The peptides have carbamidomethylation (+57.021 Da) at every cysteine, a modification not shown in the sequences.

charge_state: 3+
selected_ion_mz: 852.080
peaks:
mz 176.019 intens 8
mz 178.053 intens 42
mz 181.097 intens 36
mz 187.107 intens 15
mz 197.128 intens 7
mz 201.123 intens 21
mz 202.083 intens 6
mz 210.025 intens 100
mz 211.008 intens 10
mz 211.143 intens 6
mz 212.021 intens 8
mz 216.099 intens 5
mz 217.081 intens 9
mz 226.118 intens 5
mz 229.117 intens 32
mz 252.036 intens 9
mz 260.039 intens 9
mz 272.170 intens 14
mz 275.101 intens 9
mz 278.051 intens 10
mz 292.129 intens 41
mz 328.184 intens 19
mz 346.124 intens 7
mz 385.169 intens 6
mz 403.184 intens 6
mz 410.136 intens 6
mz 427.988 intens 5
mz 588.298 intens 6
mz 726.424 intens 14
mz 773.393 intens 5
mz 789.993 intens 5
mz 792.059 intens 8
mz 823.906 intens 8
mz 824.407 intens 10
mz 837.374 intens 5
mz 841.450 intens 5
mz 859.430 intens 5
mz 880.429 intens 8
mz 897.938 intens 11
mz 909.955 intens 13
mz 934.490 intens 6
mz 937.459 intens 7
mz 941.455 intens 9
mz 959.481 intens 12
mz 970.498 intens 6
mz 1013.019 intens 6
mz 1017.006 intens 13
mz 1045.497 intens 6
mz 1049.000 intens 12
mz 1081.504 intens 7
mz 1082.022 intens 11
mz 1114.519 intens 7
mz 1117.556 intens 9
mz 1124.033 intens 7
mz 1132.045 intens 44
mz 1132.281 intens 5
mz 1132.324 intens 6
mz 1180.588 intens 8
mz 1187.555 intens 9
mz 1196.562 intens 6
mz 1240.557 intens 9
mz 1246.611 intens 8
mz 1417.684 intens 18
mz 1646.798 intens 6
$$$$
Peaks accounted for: 275.101 (b2-NH3); 292.129 (b2); 346.124 (internal TED); 726.424 (y5); 773.393 (y12++); 823.906 (y13++); 824.407 (y13++ isotope); 837.374 (b7); 841.450 (y6); 859.430 (y14++); 909.955 (y15++); 959.481 (y16++); 970.498 (y7); 1017.006 (y17++); 1081.504 (y18++); 1117.556 (y8); 1132.045 (y19++); 1187.555 (y20-NH3++); 1246.611 (y9); 1417.684 (y11); 1646.798 (y13)
Leading candidate: YQTEDVTATKGNEFEDYFLKR, probable, 90%
Calculated mass: 2553.2023 Da | Observed mass: 2553.218 Da | Residues whose order the peaks leave open: Y1-Q2, G11-N12, Y17-R21

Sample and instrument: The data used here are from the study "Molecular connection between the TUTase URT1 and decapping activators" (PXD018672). The sample analysed here came from Arabidopsis thaliana. The peptides result from digestion with trypsin.